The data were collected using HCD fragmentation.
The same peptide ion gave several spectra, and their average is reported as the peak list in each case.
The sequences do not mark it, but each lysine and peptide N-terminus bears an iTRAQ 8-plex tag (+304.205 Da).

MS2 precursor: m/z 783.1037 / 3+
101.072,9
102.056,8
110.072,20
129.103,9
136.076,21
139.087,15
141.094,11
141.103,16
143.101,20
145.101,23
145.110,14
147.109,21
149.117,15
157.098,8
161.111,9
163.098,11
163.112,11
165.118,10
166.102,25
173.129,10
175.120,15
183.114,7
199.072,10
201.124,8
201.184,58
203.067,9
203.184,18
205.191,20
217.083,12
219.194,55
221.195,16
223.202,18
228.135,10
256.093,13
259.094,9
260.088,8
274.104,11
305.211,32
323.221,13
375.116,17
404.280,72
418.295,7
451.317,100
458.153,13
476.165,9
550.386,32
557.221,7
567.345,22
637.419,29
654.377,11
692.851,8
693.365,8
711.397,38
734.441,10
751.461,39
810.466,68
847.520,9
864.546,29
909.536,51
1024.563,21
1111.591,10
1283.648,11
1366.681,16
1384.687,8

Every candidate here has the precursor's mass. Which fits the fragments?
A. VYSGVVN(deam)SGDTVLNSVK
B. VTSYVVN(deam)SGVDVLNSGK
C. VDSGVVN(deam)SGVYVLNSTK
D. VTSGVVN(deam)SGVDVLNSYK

The answer is A.

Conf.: 99%
Annotation: [(451.317, "y1"), (550.386, "y2"), (637.419, "y3"), (751.461, "y4"), (864.546, "y5"), (404.280, "b1"), (567.345, "b2"), (654.377, "b3"), (711.397, "b4"), (810.466, "b5"), (909.536, "b6"), (1024.563, "b7"), (1111.591, "b8"), (1283.648, "b10"), (1384.687, "b11"), (734.441, "y4-NH3"), (847.520, "y5-NH3"), (1366.681, "b11-H2O"), (129.103, "int(GV-CO)"), (157.098, "int(GV)"), (173.129, "int(TV-CO)"), (183.114, "int(TV-H2O)"), (199.072, "int(DT-H2O)"), (201.124, "int(TV)"), (203.067, "int(N(deam)S)"), (217.083, "int(DT)"), (228.135, "int(LN)"), (256.093, "int(GDT-H2O)"), (260.088, "int(N(deam)SG)"), (274.104, "int(GDT)"), (375.116, "int(N(deam)SGD)"), (136.076, "imm(Y)"), (305.211, "tag ion")]